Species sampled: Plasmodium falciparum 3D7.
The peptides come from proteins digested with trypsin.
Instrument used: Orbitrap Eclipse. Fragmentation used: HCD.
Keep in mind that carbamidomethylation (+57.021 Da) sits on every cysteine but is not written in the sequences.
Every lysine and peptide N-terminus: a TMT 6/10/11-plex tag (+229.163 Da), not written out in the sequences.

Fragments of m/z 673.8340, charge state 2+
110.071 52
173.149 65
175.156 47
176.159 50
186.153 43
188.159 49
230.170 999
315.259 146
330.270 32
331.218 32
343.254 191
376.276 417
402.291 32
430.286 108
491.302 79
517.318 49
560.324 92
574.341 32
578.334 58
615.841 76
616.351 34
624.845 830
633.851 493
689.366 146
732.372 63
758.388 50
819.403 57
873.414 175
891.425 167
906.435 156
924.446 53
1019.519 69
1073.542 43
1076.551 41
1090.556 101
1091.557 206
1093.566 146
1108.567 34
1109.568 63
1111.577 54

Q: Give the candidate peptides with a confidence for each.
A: LSSGDS[Phospho]DK
Match probability: 99%
Competing matches: nothing close

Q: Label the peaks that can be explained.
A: 230.17 tag ion, 315.26 a1, 343.25 b1, 376.28 y1, 402.29 a2, 430.29 b2, 491.30 y2, 517.32 b3, 560.32 y3-H3PO4, 574.34 b4, 624.85 p-H3PO4^2+, 689.37 b5, 732.37 y5-H3PO4, 758.39 b6-H3PO4, 819.40 y6-H3PO4, 873.41 b7-H3PO4, 906.44 y7-H3PO4